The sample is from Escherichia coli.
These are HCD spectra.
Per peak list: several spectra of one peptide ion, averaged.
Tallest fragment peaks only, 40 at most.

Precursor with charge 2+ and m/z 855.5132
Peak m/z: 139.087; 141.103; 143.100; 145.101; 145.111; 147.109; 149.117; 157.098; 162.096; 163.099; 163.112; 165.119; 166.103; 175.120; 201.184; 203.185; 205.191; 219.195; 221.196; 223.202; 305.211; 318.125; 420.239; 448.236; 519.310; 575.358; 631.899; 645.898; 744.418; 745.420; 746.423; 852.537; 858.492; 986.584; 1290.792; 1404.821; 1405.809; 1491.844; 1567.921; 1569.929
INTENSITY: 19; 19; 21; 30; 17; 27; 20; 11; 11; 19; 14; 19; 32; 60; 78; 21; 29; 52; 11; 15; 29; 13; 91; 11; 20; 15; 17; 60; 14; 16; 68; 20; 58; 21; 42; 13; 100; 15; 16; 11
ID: (itraq8)-DK(itraq8)PSLIIC(cam)R
Confidence in the match: 0.99
Next best: none close
Modifications: an iTRAQ 8-plex tag on the N-terminus, an iTRAQ 8-plex tag on K2 and carbamidomethylation on C8
Bond coverage: 5 of 8
Protein match: Transketolase 2 (tktB, P33570)
Protein's organism: Escherichia coli
Peak identities:
175.120  y1
448.236  y3
858.492  y7
1290.792  y8
645.898  y8^2+
420.239  b1
852.537  b2
575.358  b5^2+
631.899  b6^2+
318.125  y2-17
744.418  y6-17
305.211  tag ion